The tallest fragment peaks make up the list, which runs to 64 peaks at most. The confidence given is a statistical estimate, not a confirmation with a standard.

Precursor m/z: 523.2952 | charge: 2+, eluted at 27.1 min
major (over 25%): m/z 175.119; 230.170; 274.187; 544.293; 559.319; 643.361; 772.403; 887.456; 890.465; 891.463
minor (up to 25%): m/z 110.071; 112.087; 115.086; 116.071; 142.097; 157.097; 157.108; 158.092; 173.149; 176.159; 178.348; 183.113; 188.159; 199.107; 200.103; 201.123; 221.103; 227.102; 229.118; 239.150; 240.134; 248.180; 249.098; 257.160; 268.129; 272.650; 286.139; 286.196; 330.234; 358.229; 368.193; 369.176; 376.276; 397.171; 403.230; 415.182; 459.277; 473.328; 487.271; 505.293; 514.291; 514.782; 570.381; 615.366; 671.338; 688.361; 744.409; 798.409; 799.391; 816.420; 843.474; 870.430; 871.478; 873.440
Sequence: [TMT6plex]-QEGVEVR (prob. 0.99)
Modified residues: a TMT 6/10/11-plex tag on the N-terminus
Formula: C41[13C]4H77N12[15N]O15
Calculated monoisotopic mass: 1044.5767 Da
Intensity explained: 70%
Bond coverage: 6 of 6
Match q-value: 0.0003
Neutral mass: 1044.576 Da
Order not fixed by the main ion series: none
Annotated peaks: 112.087 = immonium R-NH3, 157.097 = internal GV, 157.108 = y1-H2O+, 158.092 = y1-NH3+, 175.119 = y1+, 201.123 = internal VE-CO, 229.118 = internal VE, 230.170 = whole tag, 257.160 = y2-NH3+, 268.129 = internal EGV-H2O, 274.187 = y2+, 286.139 = internal EGV, 330.234 = a1+, 358.229 = b1+, 403.230 = y3+, 415.182 = internal EGVE, 459.277 = a2+, 487.271 = b2+, 514.291 = precursor-H2O++, 514.782 = precursor-NH3++, 544.293 = b3+, 559.319 = y5+, 615.366 = a4+, 643.361 = b4+, 671.338 = y6-NH3+, 688.361 = y6+, 744.409 = a5+, 772.403 = b5+, 843.474 = a6+, 871.478 = b6+

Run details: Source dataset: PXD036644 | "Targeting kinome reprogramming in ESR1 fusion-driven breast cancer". The study covers Homo sapiens and Mus musculus. Sample details: material: patient-derived xenograft tumor; clinical group: ER-positive breast cancer; fraction: 05. Protein cleavage by trypsin. Spectra were acquired by HCD fragmentation; the instrument was LTQ Orbitrap.